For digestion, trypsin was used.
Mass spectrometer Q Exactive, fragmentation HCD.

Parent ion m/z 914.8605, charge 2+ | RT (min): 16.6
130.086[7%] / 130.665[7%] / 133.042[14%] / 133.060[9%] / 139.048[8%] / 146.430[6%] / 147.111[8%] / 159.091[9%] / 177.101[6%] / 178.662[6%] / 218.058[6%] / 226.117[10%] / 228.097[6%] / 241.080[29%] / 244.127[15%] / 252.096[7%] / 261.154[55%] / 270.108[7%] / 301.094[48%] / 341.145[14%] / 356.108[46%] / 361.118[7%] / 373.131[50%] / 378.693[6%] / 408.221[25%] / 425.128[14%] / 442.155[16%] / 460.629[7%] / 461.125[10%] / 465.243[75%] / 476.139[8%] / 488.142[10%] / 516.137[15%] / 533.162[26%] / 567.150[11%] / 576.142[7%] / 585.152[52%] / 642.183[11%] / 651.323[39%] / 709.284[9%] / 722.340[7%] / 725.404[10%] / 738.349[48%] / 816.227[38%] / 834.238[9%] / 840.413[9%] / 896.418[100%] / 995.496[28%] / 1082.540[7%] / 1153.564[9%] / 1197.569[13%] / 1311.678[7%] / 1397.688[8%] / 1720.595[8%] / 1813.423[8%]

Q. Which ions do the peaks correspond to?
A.
130.086 y1-NH3+
133.042 C(cam) immonium
147.111 y1+
159.091 W immonium
218.058 C[Carbamidomethyl]G internal
241.080 b2+
244.127 y2-NH3+
261.154 y2+
356.108 b3+
408.221 y3+
465.243 y4+
488.142 a4+
516.137 b4+
651.323 y5+
738.349 y6+
816.227 b7-H2O+
834.238 b7+
896.418 y8+
995.496 y9+
1153.564 y11+

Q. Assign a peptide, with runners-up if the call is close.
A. [Gln->pyro-Glu]-QEDC[Carbamidomethyl]C[Carbamidomethyl]GTVGTSWGFNK [0.99]